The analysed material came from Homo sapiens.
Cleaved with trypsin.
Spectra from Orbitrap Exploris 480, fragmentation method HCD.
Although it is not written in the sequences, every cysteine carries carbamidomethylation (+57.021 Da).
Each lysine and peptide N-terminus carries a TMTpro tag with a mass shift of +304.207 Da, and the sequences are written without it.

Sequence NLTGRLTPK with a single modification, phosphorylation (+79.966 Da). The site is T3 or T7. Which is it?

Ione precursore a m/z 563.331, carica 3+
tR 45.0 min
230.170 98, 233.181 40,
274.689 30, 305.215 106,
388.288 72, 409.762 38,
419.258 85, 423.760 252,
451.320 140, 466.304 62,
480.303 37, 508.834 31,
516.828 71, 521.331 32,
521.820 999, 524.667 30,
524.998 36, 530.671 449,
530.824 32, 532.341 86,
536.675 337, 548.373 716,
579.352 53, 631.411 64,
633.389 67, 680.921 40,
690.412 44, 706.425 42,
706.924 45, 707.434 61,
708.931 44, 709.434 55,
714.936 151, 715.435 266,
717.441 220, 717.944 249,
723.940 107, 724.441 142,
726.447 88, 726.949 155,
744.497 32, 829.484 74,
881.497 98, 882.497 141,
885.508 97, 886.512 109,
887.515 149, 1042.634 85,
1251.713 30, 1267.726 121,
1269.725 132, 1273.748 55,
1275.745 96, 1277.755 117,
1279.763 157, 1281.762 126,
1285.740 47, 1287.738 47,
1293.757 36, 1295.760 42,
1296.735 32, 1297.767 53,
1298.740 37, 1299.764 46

The modification lies on T7, hence NLTGRLT[Phospho]PK. Checked against b5++ at 423.760, b3 at 633.389 and b4 at 690.412: T7 fits, no fit for T3.

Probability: 0.99
Fragment ions: 274.689 is y2++; 305.215 is whole tag; 419.258 is b1; 423.760 is b5++; 451.320 is y1; 480.303 is b6++; 521.820 is b7-H3PO4++; 530.671 is prec-H3PO4+++; 532.341 is b2; 548.373 is y2; 631.411 is y3-H3PO4; 633.389 is b3; 690.412 is b4; 744.497 is y4-H3PO4; 829.484 is b5-NH3; 1042.634 is b7-H3PO4; 1251.713 is y8-H2O; 1269.725 is y8